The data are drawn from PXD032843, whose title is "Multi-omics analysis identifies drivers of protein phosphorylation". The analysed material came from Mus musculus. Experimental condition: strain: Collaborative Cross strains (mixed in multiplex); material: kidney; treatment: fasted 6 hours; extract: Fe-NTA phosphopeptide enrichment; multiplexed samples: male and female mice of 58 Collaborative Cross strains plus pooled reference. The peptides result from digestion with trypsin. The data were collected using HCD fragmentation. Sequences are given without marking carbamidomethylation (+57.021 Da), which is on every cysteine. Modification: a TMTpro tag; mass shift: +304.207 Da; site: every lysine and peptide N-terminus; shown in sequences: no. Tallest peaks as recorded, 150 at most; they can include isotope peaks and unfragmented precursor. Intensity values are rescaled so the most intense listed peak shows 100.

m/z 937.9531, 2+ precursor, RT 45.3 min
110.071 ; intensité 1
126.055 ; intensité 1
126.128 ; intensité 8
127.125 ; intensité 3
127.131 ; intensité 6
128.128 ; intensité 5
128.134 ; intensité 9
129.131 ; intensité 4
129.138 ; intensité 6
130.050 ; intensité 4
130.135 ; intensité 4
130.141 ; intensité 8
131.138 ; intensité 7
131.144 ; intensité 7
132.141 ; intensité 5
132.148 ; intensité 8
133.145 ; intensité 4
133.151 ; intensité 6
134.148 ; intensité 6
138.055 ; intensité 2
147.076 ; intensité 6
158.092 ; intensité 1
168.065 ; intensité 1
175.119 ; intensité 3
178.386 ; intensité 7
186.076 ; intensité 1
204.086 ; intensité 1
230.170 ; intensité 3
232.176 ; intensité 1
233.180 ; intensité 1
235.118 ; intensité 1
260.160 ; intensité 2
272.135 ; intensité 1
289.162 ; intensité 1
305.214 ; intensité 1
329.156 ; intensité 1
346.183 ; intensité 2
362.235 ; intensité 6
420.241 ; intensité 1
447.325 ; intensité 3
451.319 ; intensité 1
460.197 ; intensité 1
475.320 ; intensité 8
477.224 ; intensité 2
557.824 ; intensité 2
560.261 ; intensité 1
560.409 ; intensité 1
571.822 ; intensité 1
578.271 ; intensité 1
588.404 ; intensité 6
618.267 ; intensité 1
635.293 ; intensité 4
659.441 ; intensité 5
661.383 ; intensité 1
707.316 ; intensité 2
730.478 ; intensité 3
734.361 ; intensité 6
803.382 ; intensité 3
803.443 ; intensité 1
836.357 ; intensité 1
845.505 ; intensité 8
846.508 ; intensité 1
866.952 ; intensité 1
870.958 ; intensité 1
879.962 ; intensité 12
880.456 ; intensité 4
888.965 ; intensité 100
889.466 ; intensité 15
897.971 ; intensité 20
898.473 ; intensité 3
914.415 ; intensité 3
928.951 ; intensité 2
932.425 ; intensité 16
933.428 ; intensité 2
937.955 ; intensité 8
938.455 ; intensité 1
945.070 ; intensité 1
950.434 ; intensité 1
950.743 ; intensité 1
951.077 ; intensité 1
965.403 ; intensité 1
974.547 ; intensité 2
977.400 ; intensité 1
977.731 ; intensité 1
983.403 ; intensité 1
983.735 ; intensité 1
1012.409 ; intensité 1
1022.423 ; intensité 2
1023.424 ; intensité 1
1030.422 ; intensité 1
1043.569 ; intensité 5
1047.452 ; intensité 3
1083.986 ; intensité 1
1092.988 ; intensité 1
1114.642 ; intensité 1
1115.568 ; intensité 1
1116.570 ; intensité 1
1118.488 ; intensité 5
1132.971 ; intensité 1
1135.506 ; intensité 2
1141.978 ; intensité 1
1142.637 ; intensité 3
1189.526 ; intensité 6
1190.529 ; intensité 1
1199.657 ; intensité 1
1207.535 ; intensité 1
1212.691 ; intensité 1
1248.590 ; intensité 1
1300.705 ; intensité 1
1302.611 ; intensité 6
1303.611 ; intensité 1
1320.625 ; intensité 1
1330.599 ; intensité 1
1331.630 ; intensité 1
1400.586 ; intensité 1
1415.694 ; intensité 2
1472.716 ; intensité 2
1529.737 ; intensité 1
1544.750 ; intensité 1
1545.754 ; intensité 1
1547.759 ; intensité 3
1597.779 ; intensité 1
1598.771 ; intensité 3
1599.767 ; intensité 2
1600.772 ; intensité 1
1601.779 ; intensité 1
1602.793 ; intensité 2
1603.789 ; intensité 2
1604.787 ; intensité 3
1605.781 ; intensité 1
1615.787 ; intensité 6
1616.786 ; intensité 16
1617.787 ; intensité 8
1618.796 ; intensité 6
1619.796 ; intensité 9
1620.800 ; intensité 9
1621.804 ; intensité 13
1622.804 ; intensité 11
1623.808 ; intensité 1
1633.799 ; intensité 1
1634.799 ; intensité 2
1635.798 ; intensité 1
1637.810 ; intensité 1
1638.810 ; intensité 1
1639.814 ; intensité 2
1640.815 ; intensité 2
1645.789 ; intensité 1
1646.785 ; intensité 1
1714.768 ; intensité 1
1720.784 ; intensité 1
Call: GILAADES(ph)VGTMGNR (very strong)
Modified residues: phosphorylation on S8 | Molecular formula: C68[13C]7H129N20[15N]2O29PS | Mass error: -0.7 ppm | Matched intensity: 60% | Cleavages seen: 14 of 14 | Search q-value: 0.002 | Protein: Fructose-bisphosphate aldolase B (Aldob, Q91Y97) | Precursor neutral mass: 1873.892 Da | Order not fixed by the main ion series: none
Marked peaks: 175.119 [y1] | 289.162 [y2] | 346.183 [y3] | 477.224 [y4] | 578.271 [y5] | 635.293 [y6] | 734.361 [y7] | 1400.586 [y13] | 362.235 [b1] | 475.320 [b2] | 588.404 [b3] | 659.441 [b4] | 730.478 [b5] | 845.505 [b6] | 974.547 [b7] | 158.092 [y1-NH3] | 272.135 [y2-NH3] | 329.156 [y3-NH3] | 460.197 [y4-NH3] | 560.261 [y5-H2O] | 618.267 [y6-NH3] | 803.382 [y8-H3PO4] | 932.425 [y9-H3PO4] | 1047.452 [y10-H3PO4] | 1118.488 [y11-H3PO4] | 1189.526 [y12-H3PO4] | 1302.611 [y13-H3PO4] | 1415.694 [y14-H3PO4] | 1043.569 [b8-H3PO4] | 1142.637 [b9-H3PO4] | 1199.657 [b10-H3PO4] | 1300.705 [b11-H3PO4] | 447.325 [a2] | 560.409 [a3] | 888.965 [parent-H3PO4 2+] | 928.951 [parent-H2O 2+] | 937.955 [parent 2+] | 305.214 [whole tag] | 126.128 [reporter ion] | 127.125 [reporter ion] | 127.131 [reporter ion] | 128.128 [reporter ion] | 128.134 [reporter ion] | 129.131 [reporter ion] | 129.138 [reporter ion] | 130.135 [reporter ion] | 130.141 [reporter ion] | 131.138 [reporter ion] | 131.144 [reporter ion] | 132.141 [reporter ion] | 132.148 [reporter ion] | 133.145 [reporter ion] | 133.151 [reporter ion] | 134.148 [reporter ion] | 846.508 [b6 M+1] | 889.466 [parent-H3PO4 2+ M+1] | 933.428 [y9-H3PO4 M+1] | 938.455 [parent 2+ M+1] | 1190.529 [y12-H3PO4 M+1] | 1303.611 [y13-H3PO4 M+1]